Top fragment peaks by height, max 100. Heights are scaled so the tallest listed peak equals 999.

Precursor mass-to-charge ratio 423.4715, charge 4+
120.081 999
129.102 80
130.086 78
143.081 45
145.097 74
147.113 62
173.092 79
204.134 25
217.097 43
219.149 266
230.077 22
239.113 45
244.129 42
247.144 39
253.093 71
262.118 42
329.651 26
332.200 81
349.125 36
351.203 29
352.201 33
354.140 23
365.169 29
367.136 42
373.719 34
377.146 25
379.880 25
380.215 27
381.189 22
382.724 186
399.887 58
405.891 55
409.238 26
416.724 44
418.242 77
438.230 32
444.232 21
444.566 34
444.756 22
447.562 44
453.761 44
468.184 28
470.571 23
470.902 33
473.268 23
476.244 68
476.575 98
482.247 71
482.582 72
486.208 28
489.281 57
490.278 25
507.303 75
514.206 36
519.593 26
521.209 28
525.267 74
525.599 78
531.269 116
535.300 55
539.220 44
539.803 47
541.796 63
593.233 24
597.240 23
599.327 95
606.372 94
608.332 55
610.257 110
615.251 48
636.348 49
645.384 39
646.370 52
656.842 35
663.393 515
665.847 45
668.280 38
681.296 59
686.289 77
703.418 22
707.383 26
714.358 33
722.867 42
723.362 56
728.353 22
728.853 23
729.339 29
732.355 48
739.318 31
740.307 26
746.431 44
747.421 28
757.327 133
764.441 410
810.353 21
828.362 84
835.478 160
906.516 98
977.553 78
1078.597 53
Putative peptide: VFNDHTAAATGVRFGK 99%
Molecular formula: C75H115N23O22
Mass error: -1.1 ppm
Share of listed intensity explained: 73%
Cleavages seen: 15 of 15
Explained peaks: 120.081 imm. F; 129.102 y1-18; 130.086 y1-17; 143.081 int. AA; 145.097 int. TA-28; 147.113 y1; 173.092 int. TA; 204.134 y2; 219.149 a2; 230.077 int. ND; 239.113 int. HT; 244.129 int. TAA; 247.144 b2; 253.093 int. DH; 262.118 int. FN; 332.200 y6^2; 351.203 y3; 354.140 int. DHT; 367.136 int. NDH; 373.719 y7-18^2; 377.146 int. FND; 381.189 int. HTAA; 382.724 y7^2; 405.891 y12^3; 409.238 y8-18^2; 418.242 y8^2; 444.232 y13^3; 444.566 y13^3 iso1; 444.756 y9-18^2; 447.562 b13^3; 453.761 y9^2; 468.184 int. NDHT; 482.247 y14^3; 482.582 y14^3 iso1; 489.281 y10^2; 490.278 y4-17; 507.303 y4; 514.206 int. FNDH; 531.269 y15^3; 539.803 y11^2; 599.327 y12-18^2; 606.372 y5; 608.332 y12^2; 646.370 y6-17; 656.842 y13-18^2; 663.393 y6; 665.847 y13^2; 714.358 y14-17^2; 722.867 y14^2; 723.362 y14^2 iso1; 746.431 y7-18; 747.421 y7-17; 764.441 y7; 835.478 y8; 906.516 y9; 977.553 y10; 1078.597 y11

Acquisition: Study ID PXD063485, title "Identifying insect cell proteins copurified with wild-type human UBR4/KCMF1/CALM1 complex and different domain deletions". Organism: Trichoplusia ni. Proteins were cut into peptides with trypsin. Acquisition details: instrument Orbitrap Exploris 480, fragmentation HCD.